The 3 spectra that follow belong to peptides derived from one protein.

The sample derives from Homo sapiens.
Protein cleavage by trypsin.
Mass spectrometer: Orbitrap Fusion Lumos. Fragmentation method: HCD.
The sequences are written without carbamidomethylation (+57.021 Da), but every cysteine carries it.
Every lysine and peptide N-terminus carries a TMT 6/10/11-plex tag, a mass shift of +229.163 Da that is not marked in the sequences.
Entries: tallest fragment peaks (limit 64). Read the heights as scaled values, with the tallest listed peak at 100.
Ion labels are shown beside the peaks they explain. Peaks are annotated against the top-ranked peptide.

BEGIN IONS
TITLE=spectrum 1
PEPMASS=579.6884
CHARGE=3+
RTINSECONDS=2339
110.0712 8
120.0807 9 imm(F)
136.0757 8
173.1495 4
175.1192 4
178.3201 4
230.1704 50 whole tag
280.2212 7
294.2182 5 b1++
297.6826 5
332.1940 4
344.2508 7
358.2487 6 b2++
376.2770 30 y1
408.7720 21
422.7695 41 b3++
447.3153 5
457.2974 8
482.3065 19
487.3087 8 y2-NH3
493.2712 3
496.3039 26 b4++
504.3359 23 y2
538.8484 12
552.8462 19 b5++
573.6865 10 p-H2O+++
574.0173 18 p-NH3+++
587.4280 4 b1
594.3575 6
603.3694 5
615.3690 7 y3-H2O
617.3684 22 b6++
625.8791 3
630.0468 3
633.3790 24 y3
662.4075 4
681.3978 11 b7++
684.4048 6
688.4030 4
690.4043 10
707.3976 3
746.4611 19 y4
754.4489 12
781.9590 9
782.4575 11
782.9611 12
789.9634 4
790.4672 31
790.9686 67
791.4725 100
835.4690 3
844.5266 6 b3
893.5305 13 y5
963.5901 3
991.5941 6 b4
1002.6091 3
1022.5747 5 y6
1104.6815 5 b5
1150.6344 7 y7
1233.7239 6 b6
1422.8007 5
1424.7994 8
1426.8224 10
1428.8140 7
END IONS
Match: KQEFLEQK
Estimated probability: 99%
Lower-ranked matches: none found

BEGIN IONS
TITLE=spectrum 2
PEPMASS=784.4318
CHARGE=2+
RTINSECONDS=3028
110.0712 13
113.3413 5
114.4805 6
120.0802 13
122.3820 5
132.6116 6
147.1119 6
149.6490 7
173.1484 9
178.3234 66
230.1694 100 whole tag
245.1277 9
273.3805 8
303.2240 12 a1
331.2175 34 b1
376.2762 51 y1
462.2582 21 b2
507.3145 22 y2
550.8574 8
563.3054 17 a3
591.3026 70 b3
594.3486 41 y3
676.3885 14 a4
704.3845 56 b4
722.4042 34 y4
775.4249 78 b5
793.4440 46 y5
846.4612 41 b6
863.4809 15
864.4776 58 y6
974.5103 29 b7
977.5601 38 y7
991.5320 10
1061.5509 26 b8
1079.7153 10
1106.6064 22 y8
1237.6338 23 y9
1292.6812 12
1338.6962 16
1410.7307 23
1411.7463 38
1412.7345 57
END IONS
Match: TMELAAQSMK
Estimated probability: 99%
Lower-ranked matches: none found

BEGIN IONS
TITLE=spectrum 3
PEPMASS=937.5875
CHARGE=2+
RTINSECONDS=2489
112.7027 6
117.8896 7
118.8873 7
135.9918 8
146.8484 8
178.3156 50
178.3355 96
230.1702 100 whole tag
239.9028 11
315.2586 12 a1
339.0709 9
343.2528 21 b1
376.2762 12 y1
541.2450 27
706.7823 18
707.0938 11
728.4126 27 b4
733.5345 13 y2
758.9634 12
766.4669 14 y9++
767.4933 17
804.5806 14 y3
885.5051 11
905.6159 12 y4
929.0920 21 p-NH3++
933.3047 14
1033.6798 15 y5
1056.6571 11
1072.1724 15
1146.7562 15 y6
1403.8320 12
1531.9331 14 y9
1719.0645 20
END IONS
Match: IQQELQTAKK
Estimated probability: 99%
Lower-ranked matches: none found

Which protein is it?
Charged multivesicular body protein 4a (CHMP4A, Q9BY43).

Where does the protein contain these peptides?
KQEFLEQK (36-43), IQQELQTAKK (44-53), TMELAAQSMK (105-114).

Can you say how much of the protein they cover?
Out of 222 residues, 28; that is 13%.